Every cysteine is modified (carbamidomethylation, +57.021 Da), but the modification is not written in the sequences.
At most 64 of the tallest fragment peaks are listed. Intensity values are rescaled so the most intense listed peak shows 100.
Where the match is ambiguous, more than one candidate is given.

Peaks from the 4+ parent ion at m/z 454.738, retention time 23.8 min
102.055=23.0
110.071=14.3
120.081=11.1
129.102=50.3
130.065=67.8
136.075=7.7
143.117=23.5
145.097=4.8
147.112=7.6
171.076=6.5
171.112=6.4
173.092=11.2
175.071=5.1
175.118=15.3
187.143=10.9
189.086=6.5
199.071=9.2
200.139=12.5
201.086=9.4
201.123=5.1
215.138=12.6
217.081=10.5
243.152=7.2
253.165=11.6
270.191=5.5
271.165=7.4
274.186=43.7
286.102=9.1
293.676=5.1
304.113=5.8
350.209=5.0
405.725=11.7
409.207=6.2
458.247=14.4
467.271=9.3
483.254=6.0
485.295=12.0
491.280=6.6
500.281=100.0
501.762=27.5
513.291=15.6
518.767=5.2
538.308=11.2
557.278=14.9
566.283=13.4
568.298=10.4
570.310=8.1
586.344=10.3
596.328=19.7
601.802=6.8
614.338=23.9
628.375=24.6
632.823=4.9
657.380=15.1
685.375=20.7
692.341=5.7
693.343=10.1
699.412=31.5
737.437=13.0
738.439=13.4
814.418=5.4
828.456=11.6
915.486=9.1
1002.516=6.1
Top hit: IRGWTAESSEAKPEVR
Posterior probability: 99%
Runners-up: none found
Theoretical neutral mass: 1814.9275 Da
Share of listed intensity explained: 63%
Backbone bonds with an ion: 12 of 15
Precursor neutral mass: 1814.923 Da
Order not fixed by the main ion series: I1-R2, G3-W4, P13-E14
Fragment annotation:
175.118 → y1
274.186 → y2
500.281 → y4
628.375 → y5
699.412 → y6
350.209 → y6++
828.456 → y7
915.486 → y8
458.247 → y8++
1002.516 → y9
501.762 → y9++
566.283 → y10++
601.802 → y11++
270.191 → b2
513.291 → b4
614.338 → b5
685.375 → b6
814.418 → b7
483.254 → y4-NH3
405.725 → y7-H2O++
557.278 → y10-H2O++
253.165 → b2-NH3
596.328 → b5-H2O
485.295 → a4
586.344 → a5
657.380 → a6
145.097 → int. TA-CO
173.092 → int. TA
175.071 → int. SS
189.086 → int. ES-CO
199.071 → int. ES-H2O
200.139 → int. AK
201.086 → int. AE
217.081 → int. ES
286.102 → int. ESS-H2O
304.113 → int. ESS
102.055 → imm. E

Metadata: This sample is of Homo sapiens origin. The sample: strain: HEK293; material: cells; extract: total proteome; method: SILAC labelling; fraction: 11. Protein digestion was performed with trypsin. MS/MS fragmentation: HCD.